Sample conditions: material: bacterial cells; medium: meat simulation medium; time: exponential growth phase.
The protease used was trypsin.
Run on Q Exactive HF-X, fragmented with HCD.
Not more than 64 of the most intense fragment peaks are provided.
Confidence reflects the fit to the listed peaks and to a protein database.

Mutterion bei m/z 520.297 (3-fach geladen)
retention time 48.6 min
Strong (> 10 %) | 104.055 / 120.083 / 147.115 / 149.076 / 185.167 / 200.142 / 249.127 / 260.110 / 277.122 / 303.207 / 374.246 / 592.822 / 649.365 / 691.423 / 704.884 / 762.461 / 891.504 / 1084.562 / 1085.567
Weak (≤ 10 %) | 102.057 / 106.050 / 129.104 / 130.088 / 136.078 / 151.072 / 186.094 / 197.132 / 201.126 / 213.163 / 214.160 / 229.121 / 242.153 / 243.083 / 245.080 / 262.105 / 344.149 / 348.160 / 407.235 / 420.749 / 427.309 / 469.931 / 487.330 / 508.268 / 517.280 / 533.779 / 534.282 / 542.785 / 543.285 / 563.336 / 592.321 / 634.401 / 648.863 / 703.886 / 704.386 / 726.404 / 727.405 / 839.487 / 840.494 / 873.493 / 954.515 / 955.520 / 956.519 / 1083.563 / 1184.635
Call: unassigned